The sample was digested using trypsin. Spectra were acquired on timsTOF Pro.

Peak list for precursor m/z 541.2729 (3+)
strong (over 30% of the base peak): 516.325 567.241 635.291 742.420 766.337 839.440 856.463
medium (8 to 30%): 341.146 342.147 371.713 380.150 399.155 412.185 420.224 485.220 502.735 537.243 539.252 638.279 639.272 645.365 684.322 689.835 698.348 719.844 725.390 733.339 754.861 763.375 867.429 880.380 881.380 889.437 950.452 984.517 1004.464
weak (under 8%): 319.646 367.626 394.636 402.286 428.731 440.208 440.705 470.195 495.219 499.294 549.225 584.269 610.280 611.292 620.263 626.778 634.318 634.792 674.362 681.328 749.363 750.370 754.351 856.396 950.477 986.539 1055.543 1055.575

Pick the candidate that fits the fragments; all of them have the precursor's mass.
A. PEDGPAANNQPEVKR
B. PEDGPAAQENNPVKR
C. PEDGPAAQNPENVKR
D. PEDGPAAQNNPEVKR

Choose C, PEDGPAAQNPENVKR. The b and y ion matches total 7 for A, 10 for B, 15 for C and 13 for D.

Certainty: 99%
Peak assignments: 402.286 y3, 516.325 y4, 645.365 y5, 742.420 y6, 371.713 y6++, 856.463 y7, 428.731 y7++, 984.517 y8, 1055.575 y9, 698.348 y13++, 399.155 b4, 567.241 b6, 638.279 b7, 766.337 b8, 880.380 b9, 499.294 y4-NH3, 725.390 y6-NH3, 839.440 y7-NH3, 420.224 y7-NH3++, 689.835 y13-NH3++, 754.351 y14-NH3++, 549.225 b6-H2O, 620.263 b7-H2O, 610.280 a7, 341.146 int. NPE